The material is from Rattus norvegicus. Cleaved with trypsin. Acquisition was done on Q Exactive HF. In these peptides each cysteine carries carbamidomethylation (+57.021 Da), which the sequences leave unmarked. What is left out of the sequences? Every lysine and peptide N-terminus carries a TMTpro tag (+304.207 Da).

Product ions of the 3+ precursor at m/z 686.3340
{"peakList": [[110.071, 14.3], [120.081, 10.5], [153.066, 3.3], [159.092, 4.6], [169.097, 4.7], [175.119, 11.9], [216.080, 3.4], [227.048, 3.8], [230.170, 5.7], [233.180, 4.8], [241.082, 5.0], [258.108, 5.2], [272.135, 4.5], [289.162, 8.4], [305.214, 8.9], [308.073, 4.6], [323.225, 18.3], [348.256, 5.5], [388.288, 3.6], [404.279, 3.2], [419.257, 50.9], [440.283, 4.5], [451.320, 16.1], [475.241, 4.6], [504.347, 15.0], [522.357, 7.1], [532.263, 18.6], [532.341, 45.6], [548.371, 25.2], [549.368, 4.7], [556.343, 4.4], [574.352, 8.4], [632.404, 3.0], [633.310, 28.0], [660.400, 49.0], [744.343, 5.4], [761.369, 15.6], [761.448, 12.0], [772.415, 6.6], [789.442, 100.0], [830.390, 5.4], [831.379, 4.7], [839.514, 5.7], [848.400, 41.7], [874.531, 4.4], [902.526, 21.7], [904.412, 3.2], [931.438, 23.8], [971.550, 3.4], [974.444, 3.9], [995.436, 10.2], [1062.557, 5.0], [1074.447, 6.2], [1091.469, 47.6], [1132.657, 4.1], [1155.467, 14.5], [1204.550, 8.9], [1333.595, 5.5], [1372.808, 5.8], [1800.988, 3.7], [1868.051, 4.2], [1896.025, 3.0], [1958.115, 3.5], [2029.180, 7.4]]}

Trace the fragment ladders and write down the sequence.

The precursor sits at m/z 686.3340 with charge 3+, so the neutral mass is 2055.980 Da.

y-ion series, C-terminus onward, starting at 19.018 (water plus a proton):
y1 175.119: +156.101 = R
y2 289.162: +114.043 = N
y3 475.241: +186.079 = W
y4 532.263: +57.022 = G
y5 633.310: +101.047 = T
y6 761.369: +128.059 = Q
y7 848.400: +87.031 = S
y8 995.436: +147.036 = M(+15.99)
y9 1155.467: +160.031 = C(+57.02)
The last y ion falls 901.52 short of MH+, which corresponds to a stretch that the mass alone does not identify

The b series is read from the N-terminus and starts from a proton (1.007):
b1 419.257: +418.250 = N with the terminal +304.21
b2 532.341: +113.084 = L/I
b3 660.400: +128.059 = Q
b4 789.442: +129.042 = E
b5 902.526: +113.084 = L/I
b6 1062.557: +160.031 = C(+57.02)

With a calculated mass of 2055.979 Da, NIQEICM[+15.9949]SQTGWNR is the matched peptide. The masses do not tell L from I, so that choice is not read from the ladders.

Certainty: confident
Peaks accounted for: b(4) 789.442 | b(1) 419.257 | b(3) 660.400 | y(9)-CH4SO 1091.469 | b(2) 532.341 | y(7) 848.400 | y(5) 633.310 | y(8)-CH4SO 931.438 | b(5) 902.526 | y(4) 532.263 | y(6) 761.369 | a(2) 504.347 | y(9) 1155.467 | a(4) 761.448 | y(1) 175.119 | y(8) 995.436 | intact tag 305.214 | y(10)-CH4SO 1204.550 | y(2) 289.162 | b(4)-NH3 772.415 | y(11)-CH4SO 1333.595 | y(6)-NH3 744.343 | y(7)-H2O 830.390 | internal QE 258.108 | b(6) 1062.557 | y(7)-NH3 831.379 | y(3) 475.241 | imm W 159.092 | internal CM[+15.9949] 308.073 | y(2)-NH3 272.135 | a(5) 874.531 | a(3) 632.404